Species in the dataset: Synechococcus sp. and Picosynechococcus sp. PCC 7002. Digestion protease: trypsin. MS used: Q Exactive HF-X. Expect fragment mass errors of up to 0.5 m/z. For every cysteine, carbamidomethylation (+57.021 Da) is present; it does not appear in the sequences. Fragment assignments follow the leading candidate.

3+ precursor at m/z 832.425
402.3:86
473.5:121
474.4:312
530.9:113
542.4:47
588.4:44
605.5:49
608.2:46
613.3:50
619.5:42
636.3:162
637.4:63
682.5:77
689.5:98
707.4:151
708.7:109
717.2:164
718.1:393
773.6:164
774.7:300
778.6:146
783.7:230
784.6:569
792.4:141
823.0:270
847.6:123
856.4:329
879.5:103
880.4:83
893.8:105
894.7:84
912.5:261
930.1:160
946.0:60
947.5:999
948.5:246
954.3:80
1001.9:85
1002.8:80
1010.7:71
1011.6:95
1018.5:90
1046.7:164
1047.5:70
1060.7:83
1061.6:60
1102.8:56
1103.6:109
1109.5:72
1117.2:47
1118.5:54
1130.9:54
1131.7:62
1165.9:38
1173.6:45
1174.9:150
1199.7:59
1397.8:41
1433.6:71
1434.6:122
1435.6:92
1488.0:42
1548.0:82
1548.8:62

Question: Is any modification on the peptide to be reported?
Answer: Nope.

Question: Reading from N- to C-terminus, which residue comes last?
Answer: Lysine (K)

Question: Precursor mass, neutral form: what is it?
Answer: In daltons, 2494.253, from (m/z − 1.00728) × 3.

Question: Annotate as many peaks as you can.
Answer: y7 at 784.6 | b15++ at 856.4 | y8 at 912.5 | b21++ at 1174.9 | b14++ at 792.4 | b15-H2O++ at 847.6 | y16++ at 893.8 | y18++ or b18++ at 1018.5 | b17++ at 954.3 | b20-H2O++ at 1109.5 | y20-H2O++ at 1131.7 | y10 at 1199.7 | b20++ at 1118.5 | y5 at 588.4 | b13 at 1397.8

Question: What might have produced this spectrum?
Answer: NTLMHIAVDGDETWQPVQSLLK (99%)

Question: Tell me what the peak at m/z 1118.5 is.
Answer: Peak at m/z 1118.5, assigned b20++: the first 20 residues (NTLMHIAVDGDETWQPVQSL), charge 2+.